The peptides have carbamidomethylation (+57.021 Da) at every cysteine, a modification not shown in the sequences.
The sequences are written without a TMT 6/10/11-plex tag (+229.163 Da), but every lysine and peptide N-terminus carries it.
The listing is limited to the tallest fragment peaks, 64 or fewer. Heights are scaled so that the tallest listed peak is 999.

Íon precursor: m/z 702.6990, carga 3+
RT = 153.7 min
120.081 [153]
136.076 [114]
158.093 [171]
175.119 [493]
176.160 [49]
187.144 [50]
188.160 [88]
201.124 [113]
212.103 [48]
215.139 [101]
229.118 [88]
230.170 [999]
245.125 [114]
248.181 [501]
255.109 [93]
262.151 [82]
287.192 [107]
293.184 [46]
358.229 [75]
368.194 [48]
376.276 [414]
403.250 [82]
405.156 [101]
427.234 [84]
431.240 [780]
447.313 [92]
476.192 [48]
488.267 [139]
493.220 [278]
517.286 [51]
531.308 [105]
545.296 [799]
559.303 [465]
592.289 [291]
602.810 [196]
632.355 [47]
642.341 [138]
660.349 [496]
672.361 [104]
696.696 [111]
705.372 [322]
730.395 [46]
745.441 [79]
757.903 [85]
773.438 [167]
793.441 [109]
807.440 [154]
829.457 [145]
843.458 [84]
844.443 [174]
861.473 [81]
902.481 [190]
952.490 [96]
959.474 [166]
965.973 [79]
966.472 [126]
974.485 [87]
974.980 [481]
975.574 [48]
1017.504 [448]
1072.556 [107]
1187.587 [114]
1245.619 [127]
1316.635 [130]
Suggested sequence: GGSGATLEDLDRLVACSR (99%)
Modified residues: only the fixed ones
Chemical formula: C83[13C]4H149N26[15N]O31S
Calculated monoisotopic mass: 2105.0738 Da
Bonds covered: 14 of 17
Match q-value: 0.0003
Protein: Breast cancer anti-estrogen resistance protein 1 (BCAR1, P56945)
Neutral mass: 2105.075 Da
Order not shown by the fragments: G2-S3, L10-D11, A15-C16
Peak labels:
120.081 [153] (none)
136.076 [114] (none)
158.093 [171] (y1-NH3)
175.119 [493] (y1)
176.160 [49] (none)
187.144 [50] (int(TL-CO))
188.160 [88] (none)
201.124 [113] (int(DL-CO))
212.103 [48] (none)
215.139 [101] (int(TL))
229.118 [88] (int(DL))
230.170 [999] (cleaved tag)
245.125 [114] (y2-NH3)
248.181 [501] (none)
255.109 [93] (none)
262.151 [82] (y2)
287.192 [107] (b1)
293.184 [46] (none)
358.229 [75] (none)
368.194 [48] (none)
376.276 [414] (none)
403.250 [82] (a3)
405.156 [101] (y3-NH3)
427.234 [84] (none)
431.240 [780] (b3)
447.313 [92] (none)
476.192 [48] (y4-NH3)
488.267 [139] (b4)
493.220 [278] (y4)
517.286 [51] (none)
531.308 [105] (a5)
545.296 [799] (y9²⁺)
559.303 [465] (b5)
592.289 [291] (y5)
602.810 [196] (y10²⁺)
632.355 [47] (a6)
642.341 [138] (b6-H2O)
660.349 [496] (b6)
672.361 [104] (none)
696.696 [111] (parent-H2O³⁺)
705.372 [322] (y6)
730.395 [46] (none)
745.441 [79] (a7)
757.903 [85] (b13²⁺)
773.438 [167] (b7)
793.441 [109] (none)
807.440 [154] (b14²⁺)
829.457 [145] (none)
843.458 [84] (y7-H2O)
844.443 [174] (y7-NH3)
861.473 [81] (y7)
902.481 [190] (b8)
952.490 [96] (none)
959.474 [166] (y8-NH3)
965.973 [79] (none)
966.472 [126] (none)
974.485 [87] (none)
974.980 [481] (none)
975.574 [48] (none)
1017.504 [448] (b9)
1072.556 [107] (y9-NH3)
1187.587 [114] (y10-NH3)
1245.619 [127] (b11)
1316.635 [130] (y11-NH3)

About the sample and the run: The analysed material came from Homo sapiens. Sample conditions: material: lung tissue; clinical group: never-smoker lung adenocarcinoma without EGFR or ALK alteration; extract: tryptic peptides, high-pH reversed-phase fraction, global proteome; fraction: 11. Protease: trypsin. Instrument and fragmentation method: Q Exactive, HCD.